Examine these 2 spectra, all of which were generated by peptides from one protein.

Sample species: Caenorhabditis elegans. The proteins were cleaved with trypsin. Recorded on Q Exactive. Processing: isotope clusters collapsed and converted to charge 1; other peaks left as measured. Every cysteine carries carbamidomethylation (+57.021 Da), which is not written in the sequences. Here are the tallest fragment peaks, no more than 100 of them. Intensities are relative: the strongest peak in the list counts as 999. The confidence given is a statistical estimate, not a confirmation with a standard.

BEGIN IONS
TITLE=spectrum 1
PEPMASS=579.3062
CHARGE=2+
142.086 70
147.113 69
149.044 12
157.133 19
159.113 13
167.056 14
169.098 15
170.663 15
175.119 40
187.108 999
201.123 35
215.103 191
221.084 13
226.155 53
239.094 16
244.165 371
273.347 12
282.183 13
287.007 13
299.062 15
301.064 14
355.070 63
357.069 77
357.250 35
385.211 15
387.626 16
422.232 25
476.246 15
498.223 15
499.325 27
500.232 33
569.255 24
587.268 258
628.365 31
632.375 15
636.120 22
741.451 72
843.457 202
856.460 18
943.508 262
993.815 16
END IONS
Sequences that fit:
  DVSDLEAAIPK | 99%
Explained peaks:
* 147.11 = y1
* 244.17 = y2
* 357.25 = y3
* 499.33 = y5
* 628.37 = y6
* 741.45 = y7
* 943.51 = y9
* 215.10 = b2
* 226.16 = y2-H2O
* 187.11 = a2
* 282.18 = AIP internal
* 385.21 = LEAA internal

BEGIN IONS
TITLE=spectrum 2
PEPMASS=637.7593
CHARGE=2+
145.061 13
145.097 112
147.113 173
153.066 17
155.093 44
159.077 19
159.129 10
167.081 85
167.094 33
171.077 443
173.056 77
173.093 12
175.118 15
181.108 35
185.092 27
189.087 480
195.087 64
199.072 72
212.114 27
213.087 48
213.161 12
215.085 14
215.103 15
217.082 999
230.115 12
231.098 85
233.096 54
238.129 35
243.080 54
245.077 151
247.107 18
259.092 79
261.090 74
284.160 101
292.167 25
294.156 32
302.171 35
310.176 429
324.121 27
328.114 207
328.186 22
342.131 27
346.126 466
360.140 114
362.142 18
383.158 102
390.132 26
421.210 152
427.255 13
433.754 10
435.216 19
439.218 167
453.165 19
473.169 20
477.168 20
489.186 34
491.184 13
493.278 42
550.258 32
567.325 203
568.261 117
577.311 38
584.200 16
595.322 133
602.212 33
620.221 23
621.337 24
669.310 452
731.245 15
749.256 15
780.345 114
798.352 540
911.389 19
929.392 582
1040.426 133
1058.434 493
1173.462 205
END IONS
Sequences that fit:
  TDEMETEEYK | 99%
Explained peaks:
* 147.11 = y1
* 310.18 = y2
* 439.22 = y3
* 568.26 = y4
* 669.31 = y5
* 798.35 = y6
* 929.39 = y7
* 1058.43 = y8
* 1173.46 = y9
* 217.08 = b2
* 346.13 = b3
* 477.17 = b4
* 292.17 = y2-H2O
* 421.21 = y3-H2O
* 780.35 = y6-H2O
* 911.39 = y7-H2O
* 1040.43 = y8-H2O
* 199.07 = b2-H2O
* 328.11 = b3-H2O
* 189.09 = a2
* 213.09 = ET-H2O internal
* 231.10 = ET internal
* 233.10 = EM-CO internal
* 243.08 = EM-H2O internal
* 245.08 = DE internal
* 259.09 = EE internal
* 261.09 = EM internal
* 342.13 = ETE-H2O internal
* 360.14 = ETE internal
* 390.13 = EME internal
* 489.19 = ETEE internal
* 491.18 = EMET internal

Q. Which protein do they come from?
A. Pescadillo homolog (lpd-7, Q95Y89).

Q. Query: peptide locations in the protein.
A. TDEMETEEYK (256-265), DVSDLEAAIPK (432-442).

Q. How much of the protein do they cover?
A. 4%, that is 21 of 531 residues.